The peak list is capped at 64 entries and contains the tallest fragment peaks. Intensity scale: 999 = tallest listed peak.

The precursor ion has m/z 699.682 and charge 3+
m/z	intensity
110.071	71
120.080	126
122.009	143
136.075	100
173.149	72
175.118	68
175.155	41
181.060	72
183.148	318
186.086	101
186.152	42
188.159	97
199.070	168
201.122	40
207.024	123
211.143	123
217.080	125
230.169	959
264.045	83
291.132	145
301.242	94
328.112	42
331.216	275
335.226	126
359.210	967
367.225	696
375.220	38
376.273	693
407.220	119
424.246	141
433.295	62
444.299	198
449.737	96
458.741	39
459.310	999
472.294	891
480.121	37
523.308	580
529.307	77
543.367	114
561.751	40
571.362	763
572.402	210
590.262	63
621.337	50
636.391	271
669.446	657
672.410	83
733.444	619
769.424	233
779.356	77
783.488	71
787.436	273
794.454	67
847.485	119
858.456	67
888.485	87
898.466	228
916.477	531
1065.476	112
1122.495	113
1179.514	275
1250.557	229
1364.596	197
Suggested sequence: [TMT6plex]-ELVESEC[Methylthio]GGANPLM[Oxidation]K[TMT6plex]
How sure: almost certain, 99%
PTMs: a TMT 6/10/11-plex tag on the N-terminus, methylthio (MMTS) blocking on C7, oxidation on M14 and a TMT 6/10/11-plex tag on K15
Elemental formula: C82[13C]8H151N19[15N]2O29S3
Intensity explained: 85%
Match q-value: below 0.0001
Source protein: Peroxisomal targeting signal 1 receptor (Pex5, Q2M2R8)
Position in protein: 5-19
Precursor neutral mass: 2096.024 Da
Fragment ions: 376.273 [y1], 523.308 [y2], 636.391 [y3], 733.444 [y4], 367.225 [y4^2], 847.485 [y5], 424.246 [y5^2], 359.210 [b1], 472.294 [b2], 571.362 [b3], 787.436 [b5], 916.477 [b6], 1065.476 [b7], 1122.495 [b8], 1179.514 [b9], 1250.557 [b10], 1364.596 [b11], 459.310 [y2-CH4SO], 669.446 [y4-CH4SO], 335.226 [y4-CH4SO^2], 783.488 [y5-CH4SO], 769.424 [b5-H2O], 898.466 [b6-H2O], 331.216 [a1], 444.299 [a2], 543.367 [a3], 888.485 [a6], 183.148 [int(PL-CO)], 186.086 [int(AN)], 199.070 [int(ES-H2O)], 207.024 [int(C[Methylthio]G)], 211.143 [int(PL)], 217.080 [int(ES)], 264.045 [int(C[Methylthio]GG)], 230.169 [tag ion]

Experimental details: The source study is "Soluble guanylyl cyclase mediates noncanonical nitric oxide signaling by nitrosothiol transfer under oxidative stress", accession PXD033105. The study's record names Mus musculus and Rattus norvegicus. Proteins digested with trypsin, TMT 10-plex labelled, pooled, high-pH RP fractionated; biotinylated (formerly S-nitrosated) peptides enriched by avidin affinity; nano-LC C18 on Orbitrap, data-dependent CID MS/MS. Enzyme: trypsin. The mass spectrometer was Q Exactive HF.